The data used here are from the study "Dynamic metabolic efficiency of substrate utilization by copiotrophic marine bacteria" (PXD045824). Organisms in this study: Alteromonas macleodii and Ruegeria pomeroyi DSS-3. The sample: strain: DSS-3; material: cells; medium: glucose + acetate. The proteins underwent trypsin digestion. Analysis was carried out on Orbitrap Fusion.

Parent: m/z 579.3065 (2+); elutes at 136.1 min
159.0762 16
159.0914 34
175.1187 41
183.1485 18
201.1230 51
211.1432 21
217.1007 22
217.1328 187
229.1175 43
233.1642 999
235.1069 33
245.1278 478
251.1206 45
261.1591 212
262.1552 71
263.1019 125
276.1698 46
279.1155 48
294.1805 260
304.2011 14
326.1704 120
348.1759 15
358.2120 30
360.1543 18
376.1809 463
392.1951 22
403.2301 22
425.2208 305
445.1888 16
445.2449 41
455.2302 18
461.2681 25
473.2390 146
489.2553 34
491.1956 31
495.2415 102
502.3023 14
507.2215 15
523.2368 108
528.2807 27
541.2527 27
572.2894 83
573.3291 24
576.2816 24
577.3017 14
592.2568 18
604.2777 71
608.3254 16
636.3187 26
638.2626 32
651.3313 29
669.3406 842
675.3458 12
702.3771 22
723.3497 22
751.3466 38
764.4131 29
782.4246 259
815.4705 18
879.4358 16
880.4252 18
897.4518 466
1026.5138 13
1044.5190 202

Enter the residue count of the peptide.
Peptide length = 9 residues.

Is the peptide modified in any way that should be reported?
No.

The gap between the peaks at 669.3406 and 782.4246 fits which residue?
Taking the difference yields 113.0840, in agreement with leucine or isoleucine (L/I), residue mass 113.0841.

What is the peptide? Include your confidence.
LFDLPFMFK [0.99]

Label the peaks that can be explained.
int. LP-CO 183.1485 | int. DL-CO 201.1230 | int. LP 211.1432 | int. PF-CO 217.1328 | int. DL 229.1175 | a2 233.1642 | int. FD-CO 235.1069 | int. PF 245.1278 | int. FM-CO 251.1206 | b2 261.1591 | int. FD 263.1019 | y2-H2O 276.1698 | int. FM 279.1155 | y2 294.1805 | int. DLP 326.1704 | int. LPF 358.2120 | y3 425.2208 | int. FDLP 473.2390 | int. LPFM 489.2553 | int. PFMF 523.2368 | y4 572.2894 | y5 669.3406 | y6 782.4246 | y7-H2O 879.4358 | y7-NH3 880.4252 | y7 897.4518 | y8-H2O 1026.5138 | y8 1044.5190

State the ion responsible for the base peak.
The signal at m/z 233.1642 is annotated a2: the first 2 residues (LF), charge 1+, minus CO.